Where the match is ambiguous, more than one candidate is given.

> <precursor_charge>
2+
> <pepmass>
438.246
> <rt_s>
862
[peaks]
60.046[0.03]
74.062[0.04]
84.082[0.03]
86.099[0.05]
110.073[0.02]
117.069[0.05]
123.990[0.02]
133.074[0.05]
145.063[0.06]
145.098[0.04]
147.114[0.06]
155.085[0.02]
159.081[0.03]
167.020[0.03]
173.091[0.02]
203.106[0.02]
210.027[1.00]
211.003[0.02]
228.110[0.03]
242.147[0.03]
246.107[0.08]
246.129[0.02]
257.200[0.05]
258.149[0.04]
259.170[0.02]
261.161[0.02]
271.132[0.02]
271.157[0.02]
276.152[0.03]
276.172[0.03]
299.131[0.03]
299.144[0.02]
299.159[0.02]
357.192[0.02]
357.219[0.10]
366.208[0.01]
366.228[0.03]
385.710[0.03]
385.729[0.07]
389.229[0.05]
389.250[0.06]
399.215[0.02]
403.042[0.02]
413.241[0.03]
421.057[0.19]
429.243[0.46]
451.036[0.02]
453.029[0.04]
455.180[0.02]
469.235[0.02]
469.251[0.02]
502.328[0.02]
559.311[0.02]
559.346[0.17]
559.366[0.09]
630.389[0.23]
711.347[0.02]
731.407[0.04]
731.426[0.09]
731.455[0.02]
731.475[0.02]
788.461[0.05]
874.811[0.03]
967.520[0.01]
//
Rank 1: SGTAGLLEK
Assignment confidence: 99%
Other contenders: none
PTMs: none; Molecular formula: C37H66N10O14; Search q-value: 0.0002; From protein: Chaperone protein HtpG (htpG, A0ABN8V391); Residues: 101-109; Organism: Streptomyces globisporus; Precursor neutral mass: 874.477 Da
Assignments:
a1	60.046
T immonium	74.062
K-17 immonium	84.082
L/I immonium	86.099
a2	117.069
b2	145.063
y1	147.114
b3	246.107
y2-18	258.149
y2	276.152
b4-18	299.131
y7-18^2+	357.219
y7^2+	366.228
y8-18^2+	385.729
y3	389.250
int GLLE	413.241
precursor-18^2+	429.243
b6-18	469.235
y4	502.328
y5	559.346
y6	630.389
y7	731.426
y8	788.461

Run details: This sample is of Streptomyces globisporus origin. Experimental condition: material: mycelium; setting: rhizosphere isolate of wild medicinal plants; medium: ISP-4 broth; time: 3 days growth; extract: intracellular proteins, tryptic digest. Protease: trypsin. For these measurements the instrument was TripleTOF 5600.